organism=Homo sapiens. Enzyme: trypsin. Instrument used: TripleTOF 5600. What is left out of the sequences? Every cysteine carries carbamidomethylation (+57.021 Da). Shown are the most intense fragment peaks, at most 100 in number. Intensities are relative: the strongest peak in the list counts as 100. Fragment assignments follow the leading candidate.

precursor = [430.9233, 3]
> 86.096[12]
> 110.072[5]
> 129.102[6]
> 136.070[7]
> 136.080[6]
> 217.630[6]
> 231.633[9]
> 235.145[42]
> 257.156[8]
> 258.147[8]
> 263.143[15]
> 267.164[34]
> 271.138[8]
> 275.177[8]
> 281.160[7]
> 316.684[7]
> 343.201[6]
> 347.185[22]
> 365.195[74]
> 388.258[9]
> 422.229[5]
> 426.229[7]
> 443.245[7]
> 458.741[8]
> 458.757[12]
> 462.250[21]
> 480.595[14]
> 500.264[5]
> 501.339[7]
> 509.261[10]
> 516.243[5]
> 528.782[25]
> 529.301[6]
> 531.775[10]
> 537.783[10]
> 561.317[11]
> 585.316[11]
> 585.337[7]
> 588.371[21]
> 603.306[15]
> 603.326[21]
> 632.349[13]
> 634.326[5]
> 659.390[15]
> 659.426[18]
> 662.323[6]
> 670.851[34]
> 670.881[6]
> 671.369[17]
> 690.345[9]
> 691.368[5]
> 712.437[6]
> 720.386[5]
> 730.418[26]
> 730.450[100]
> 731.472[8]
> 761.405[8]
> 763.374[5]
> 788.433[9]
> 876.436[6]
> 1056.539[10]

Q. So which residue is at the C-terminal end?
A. Lysine (K).

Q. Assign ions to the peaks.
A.
275.177 → y2 +QK
388.258 → y3 +I
501.339 → y4 +L
588.371 → y5 +S
730.450 → y7 +AA
365.195 → b3 +HIN
462.250 → b4 +P
561.317 → b5 +V
281.160 → b5++
632.349 → b6 +A
316.684 → b6++
129.102 → y1-H2O
258.147 → y2-NH3
712.437 → y7-H2O
347.185 → b3-H2O
443.245 → b9-H2O++
343.201 → int. AASL
86.096 → immonium L/I
110.072 → immonium H

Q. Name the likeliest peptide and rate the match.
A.
1. HINPVAASLIQK 99%